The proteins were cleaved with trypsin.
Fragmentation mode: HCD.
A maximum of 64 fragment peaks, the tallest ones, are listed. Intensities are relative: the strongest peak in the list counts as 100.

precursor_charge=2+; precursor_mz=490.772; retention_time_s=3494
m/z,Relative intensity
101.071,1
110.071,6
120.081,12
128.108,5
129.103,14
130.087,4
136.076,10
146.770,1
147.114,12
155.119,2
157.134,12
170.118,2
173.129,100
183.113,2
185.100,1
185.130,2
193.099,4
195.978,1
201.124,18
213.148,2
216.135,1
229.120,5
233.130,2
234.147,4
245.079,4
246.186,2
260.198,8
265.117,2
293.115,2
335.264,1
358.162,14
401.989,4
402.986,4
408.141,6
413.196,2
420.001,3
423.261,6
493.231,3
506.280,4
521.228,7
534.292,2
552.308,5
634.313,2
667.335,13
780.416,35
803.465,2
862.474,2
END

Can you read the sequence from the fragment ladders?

The precursor ion at m/z 490.772 carries charge 2+, so its neutral mass is 979.529 Da.

y series read C-terminus first; origin at water plus a proton (19.018):
y1 147.114: +128.096 = K
y2 260.198: +113.084 = L/I
y3 423.261: +163.063 = Y
y4 552.308: +129.047 = E
y5 667.335: +115.027 = D
y6 780.416: +113.081 = L/I
Going from the last y ion to the whole peptide (MH+): 200.12 = tentatively L/I + S, or T + V, order unknown

Together the steps give [200.12 Da]LDEYLK, with each open stretch written as its mass. L stands for leucine or isoleucine, which have the same mass.

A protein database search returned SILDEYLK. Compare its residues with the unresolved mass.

The gap of 200.12 is SI, calculated 200.116.
Its calculated mass is 979.523 Da, and the precursor gives 979.529.

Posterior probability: 0.99
Peaks accounted for: 173.13 a(2) | 780.42 y(6) | 201.12 b(2) | 358.16 int(LDE) | 129.10 y(1)-H2O | 667.34 y(5) | 147.11 y(1) | 136.08 Y immonium | 260.20 y(2) | 521.23 int(LDEY) | 408.14 int(DEY) | 423.26 y(3) | 229.12 int(LD) | 552.31 y(4) | 130.09 y(1)-NH3 | 245.08 int(DE) | 534.29 y(4)-H2O | 293.12 int(EY) | 183.11 b(2)-H2O | 265.12 int(EY-CO)